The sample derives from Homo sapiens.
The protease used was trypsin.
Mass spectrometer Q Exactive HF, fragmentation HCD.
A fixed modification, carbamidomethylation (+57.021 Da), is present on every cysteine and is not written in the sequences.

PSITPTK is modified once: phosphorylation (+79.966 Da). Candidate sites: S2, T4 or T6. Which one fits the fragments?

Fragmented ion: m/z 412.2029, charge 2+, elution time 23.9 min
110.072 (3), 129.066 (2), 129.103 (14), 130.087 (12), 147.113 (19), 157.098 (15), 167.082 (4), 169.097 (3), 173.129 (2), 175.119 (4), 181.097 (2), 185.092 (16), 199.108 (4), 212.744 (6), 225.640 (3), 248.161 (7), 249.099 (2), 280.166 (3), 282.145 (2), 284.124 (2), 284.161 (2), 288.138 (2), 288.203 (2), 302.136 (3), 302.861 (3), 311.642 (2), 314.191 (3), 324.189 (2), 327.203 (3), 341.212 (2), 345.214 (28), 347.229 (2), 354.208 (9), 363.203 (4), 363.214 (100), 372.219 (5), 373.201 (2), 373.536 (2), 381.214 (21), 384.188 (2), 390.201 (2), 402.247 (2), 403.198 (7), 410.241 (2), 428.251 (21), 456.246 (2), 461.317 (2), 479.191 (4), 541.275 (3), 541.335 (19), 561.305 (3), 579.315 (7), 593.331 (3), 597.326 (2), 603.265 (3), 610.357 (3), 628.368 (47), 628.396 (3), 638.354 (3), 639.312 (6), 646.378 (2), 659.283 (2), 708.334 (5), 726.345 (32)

With the modification on T4 there is a fit to b2+ at 185.092 and y5+ at 639.312; with it on S2 there is not. Agreement with y2+ at 248.161, y3+ at 345.214 and b4+ at 479.191 is found for T4 but not for T6. So it is T4: PSIT[+79.9663]PTK.

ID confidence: firm
Peak identities:
129.103	y1-H2O+
130.087	y1-NH3+
147.113	y1+
157.098	a2+
167.082	b2-H2O+
181.097	int PT-H2O
185.092	b2+
199.108	int PT
248.161	y2+
280.166	b3-H2O+
327.203	y3-H2O+
345.214	y3+
363.214	precursor-H3PO4++
381.214	b4-H3PO4+
403.198	precursor-H2O++
428.251	y4-H3PO4+
479.191	b4+
541.335	y5-H3PO4+
579.315	b6-H3PO4+
628.368	y6-H3PO4+
639.312	y5+
659.283	b6-H2O+
708.334	y6-H2O+
726.345	y6+